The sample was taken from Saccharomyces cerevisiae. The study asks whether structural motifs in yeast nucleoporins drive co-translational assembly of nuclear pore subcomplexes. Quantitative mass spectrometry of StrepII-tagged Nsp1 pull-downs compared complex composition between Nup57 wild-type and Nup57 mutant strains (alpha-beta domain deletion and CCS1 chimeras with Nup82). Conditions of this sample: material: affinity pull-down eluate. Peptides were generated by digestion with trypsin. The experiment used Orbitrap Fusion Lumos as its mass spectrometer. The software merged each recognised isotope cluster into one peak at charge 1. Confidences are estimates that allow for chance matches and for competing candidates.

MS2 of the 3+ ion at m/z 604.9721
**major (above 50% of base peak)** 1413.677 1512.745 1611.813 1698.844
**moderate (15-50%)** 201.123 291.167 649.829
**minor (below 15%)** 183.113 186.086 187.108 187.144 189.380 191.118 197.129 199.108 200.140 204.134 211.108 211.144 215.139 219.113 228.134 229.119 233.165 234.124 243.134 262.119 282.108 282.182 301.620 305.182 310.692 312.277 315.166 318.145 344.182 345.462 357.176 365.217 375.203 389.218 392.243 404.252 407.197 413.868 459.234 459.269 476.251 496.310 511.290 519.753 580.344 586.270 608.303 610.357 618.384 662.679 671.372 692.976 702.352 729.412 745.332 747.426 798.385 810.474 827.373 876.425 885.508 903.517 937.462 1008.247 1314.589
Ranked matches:
* AFISQDLTDTIDQFAK: 0.90
Mods: none | Theoretical neutral mass: 1811.8941 Da | Error: +0.2 ppm | Backbone bonds with an ion: 5 of 15 | Protein: DNA repair protein RAD50 (RAD50, P12753)
Ion assignments: 183.113: y3^2 | 191.118: a2 | 200.140: y2-H2O | 201.123: y2-NH3 | 219.113: b2 | 365.217: y3 | 476.251: y4-NH3 | 519.753: y9^2 | 608.303: y5 | 937.462: y8